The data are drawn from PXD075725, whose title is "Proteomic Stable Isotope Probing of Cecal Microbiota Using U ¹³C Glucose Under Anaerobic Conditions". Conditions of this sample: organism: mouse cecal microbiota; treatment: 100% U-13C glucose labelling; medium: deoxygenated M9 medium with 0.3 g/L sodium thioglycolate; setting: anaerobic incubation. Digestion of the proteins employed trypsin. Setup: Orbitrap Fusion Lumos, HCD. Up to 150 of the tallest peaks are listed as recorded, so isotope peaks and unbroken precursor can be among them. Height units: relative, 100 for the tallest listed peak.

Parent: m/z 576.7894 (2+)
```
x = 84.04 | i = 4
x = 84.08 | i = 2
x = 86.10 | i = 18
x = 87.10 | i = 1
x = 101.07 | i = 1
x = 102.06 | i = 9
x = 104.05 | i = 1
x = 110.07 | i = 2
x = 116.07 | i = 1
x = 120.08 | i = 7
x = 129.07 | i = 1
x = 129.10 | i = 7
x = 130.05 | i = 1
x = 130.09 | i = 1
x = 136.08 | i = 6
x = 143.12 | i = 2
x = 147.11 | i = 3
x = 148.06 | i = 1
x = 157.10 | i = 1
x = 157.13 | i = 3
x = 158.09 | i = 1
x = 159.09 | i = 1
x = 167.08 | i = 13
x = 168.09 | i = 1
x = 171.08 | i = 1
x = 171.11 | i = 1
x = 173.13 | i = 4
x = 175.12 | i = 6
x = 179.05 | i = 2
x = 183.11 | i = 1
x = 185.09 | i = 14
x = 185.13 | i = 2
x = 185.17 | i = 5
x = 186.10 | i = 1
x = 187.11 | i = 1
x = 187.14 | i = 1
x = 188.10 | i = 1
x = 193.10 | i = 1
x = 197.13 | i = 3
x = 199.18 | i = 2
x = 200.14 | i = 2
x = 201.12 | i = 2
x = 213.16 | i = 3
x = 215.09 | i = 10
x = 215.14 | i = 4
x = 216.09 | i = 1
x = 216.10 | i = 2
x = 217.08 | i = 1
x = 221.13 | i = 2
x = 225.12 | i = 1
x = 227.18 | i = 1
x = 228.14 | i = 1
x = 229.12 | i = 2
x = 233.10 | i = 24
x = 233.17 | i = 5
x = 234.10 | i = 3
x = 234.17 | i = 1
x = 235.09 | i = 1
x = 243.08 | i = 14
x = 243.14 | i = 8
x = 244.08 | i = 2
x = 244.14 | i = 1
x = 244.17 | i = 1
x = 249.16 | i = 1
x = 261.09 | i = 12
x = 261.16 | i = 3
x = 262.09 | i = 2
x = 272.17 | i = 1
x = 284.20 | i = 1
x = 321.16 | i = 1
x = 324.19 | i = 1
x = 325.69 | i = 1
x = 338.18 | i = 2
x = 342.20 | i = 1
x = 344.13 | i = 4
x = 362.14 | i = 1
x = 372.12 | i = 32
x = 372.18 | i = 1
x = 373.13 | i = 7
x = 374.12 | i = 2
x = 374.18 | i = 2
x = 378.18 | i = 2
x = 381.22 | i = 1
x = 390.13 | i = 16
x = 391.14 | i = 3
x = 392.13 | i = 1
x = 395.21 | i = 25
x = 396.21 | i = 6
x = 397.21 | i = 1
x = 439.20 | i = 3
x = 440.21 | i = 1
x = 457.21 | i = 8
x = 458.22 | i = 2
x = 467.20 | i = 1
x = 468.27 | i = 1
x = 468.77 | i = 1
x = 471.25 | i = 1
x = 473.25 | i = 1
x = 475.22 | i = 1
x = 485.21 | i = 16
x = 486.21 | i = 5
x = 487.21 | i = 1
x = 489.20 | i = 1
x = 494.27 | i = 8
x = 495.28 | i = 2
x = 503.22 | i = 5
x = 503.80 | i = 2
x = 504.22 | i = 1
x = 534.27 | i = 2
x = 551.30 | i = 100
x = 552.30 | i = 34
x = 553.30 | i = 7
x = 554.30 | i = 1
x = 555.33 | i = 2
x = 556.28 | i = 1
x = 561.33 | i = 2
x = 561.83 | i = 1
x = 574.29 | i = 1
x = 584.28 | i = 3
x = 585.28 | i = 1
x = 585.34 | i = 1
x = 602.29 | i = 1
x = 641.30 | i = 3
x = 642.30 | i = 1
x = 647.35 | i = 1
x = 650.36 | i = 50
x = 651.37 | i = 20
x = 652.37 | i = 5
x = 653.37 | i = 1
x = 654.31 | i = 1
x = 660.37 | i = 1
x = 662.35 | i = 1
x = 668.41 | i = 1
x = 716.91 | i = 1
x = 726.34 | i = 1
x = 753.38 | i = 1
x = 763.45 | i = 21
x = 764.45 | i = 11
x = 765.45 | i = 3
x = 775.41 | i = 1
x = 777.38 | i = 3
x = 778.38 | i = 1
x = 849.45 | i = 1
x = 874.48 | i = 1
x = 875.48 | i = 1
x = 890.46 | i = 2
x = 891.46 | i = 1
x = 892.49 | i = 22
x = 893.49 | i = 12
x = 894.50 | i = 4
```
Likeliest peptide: EMELVGVGYR
Confidence in the match: 0.99
Molecular formula: C50H81N13O16S
Theoretical neutral mass: 1151.5645 Da
Intensity explained: 77%
Backbone bonds with an ion: 8 of 9
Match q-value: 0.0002
Peak labels: y1 at 175.12 | y2 at 338.18 | y3 at 395.21 | y4 at 494.27 | y5 at 551.30 | y6 at 650.36 | y6²⁺ at 325.69 | y7 at 763.45 | y8 at 892.49 | b2 at 261.09 | b3 at 390.13 | b4 at 503.22 | b5 at 602.29 | y1-NH3 at 158.09 | y2-NH3 at 321.16 | y3-NH3 at 378.18 | y5-NH3 at 534.27 | y8-H2O at 874.48 | b2-H2O at 243.08 | b3-H2O at 372.12 | b4-H2O at 485.21 | b5-H2O at 584.28 | b6-H2O at 641.30 | a1 at 102.06 | a2 at 233.10 | a3 at 362.14 | a4 at 475.22 | a5 at 574.29 | VG-CO internal at 129.10 | VG internal at 157.10 | LV-CO internal at 185.17 | LV internal at 213.16 | EL-CO internal at 215.14 | EL-H2O internal at 225.12 | EL internal at 243.14 | ELV-H2O internal at 324.19 | ELV internal at 342.20 | MEL internal at 374.18 | MELV internal at 473.25 | E-H2O immonium at 84.04 | L/I immonium at 86.10 | M immonium at 104.05 | Y immonium at 136.08 | L/I immonium iso1 at 87.10 | a2 iso1 at 234.10 | b2-H2O iso1 at 244.08 | EL internal iso1 at 244.14 | b2 iso1 at 262.09 | b3-H2O iso1 at 373.13 | b3 iso1 at 391.14 | y3 iso1 at 396.21 | y3 iso2 at 397.21 | b4-H2O iso1 at 486.21 | y4 iso1 at 495.28 | b4 iso1 at 504.22 | y5 iso1 at 552.30 | y5 iso2 at 553.30 | y5 iso3 at 554.30 | b5-H2O iso1 at 585.28 | b6-H2O iso1 at 642.30 | y6 iso1 at 651.37 | y6 iso2 at 652.37 | y6 iso3 at 653.37 | y7 iso1 at 764.45 | y7 iso2 at 765.45 | y8-H2O iso1 at 875.48 | y8 iso1 at 893.49 | y8 iso2 at 894.50